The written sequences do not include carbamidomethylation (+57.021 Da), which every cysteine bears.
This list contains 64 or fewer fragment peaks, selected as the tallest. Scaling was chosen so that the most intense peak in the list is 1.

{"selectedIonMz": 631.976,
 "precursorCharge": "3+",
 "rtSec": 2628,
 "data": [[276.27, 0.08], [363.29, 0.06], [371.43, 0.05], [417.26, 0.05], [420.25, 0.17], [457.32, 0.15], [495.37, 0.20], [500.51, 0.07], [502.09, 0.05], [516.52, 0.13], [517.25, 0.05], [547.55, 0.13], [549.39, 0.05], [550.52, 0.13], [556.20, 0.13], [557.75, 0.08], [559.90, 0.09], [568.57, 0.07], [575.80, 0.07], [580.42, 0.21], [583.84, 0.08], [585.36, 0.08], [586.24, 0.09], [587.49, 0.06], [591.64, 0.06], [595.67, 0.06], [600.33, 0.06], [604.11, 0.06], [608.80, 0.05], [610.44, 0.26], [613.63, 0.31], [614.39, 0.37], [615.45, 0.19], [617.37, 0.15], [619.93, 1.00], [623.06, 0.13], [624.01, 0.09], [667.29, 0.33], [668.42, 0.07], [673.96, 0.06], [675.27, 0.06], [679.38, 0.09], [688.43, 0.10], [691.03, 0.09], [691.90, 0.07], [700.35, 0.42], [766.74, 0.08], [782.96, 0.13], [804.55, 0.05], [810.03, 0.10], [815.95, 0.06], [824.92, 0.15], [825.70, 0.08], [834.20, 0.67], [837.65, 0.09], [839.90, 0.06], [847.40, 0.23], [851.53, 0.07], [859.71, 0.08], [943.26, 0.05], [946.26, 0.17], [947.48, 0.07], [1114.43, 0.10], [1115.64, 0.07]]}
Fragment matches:
276.27  y2
363.29  y3
420.25  y4
580.42  y5
667.29  y6
700.35  y13++
834.20  y16++
495.37  b5
1114.43  b11
557.75  b11++
614.39  b12++
766.74  b15++
810.03  b16++
824.92  y16-H2O++
668.42  y6 13C
Suggested sequence: LNPGIFSAQDALSCGSTR
Conf.: 0.99
Chemical formula: C79H128N24O28S; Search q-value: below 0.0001; Observed mass: 1892.906 Da

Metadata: This sample is of Verticillium longisporum origin. Recorded for this sample: strain: Vl43; material: culture supernatant (exoproteome); medium: simulated xylem medium; time: 4 days in test medium after 4 days pre-culture. Enzyme: trypsin. Mass spectrometer: LTQ Orbitrap Velos. Fragmentation method: CID. MS2 resolution: low (0.5 m/z tolerance).